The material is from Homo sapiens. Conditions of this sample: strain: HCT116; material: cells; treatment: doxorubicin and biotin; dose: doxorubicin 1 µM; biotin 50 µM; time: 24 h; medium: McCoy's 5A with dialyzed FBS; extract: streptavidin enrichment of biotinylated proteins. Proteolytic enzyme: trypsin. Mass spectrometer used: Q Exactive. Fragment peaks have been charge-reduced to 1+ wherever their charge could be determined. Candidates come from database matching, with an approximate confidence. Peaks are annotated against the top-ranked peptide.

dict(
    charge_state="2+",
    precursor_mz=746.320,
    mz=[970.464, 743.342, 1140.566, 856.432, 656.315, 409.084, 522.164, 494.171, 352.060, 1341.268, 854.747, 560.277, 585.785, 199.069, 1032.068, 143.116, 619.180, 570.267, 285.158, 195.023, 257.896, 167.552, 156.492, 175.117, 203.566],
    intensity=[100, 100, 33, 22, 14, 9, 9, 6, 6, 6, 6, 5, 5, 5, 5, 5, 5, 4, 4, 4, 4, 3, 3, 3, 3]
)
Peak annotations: y8 970.464 | y6 743.342 | y10 1140.566 | y7 856.432 | y5 656.315 | b3 409.084 | b4 522.164 | a4 494.171 | b2 352.060 | b5-NH3 619.180 | a1 195.023 | y1 175.117
Rank 1: C(cys)EGINISGNFYR
Certainty: fairly confident
Not ruled out: none
Mods: cysteinylation on C1
Formula: C62H94N18O21S2
Intensity explained: 84%
Backbone bonds with an ion: 7 of 11
Species: Homo sapiens
Precursor neutral mass: 1490.625 Da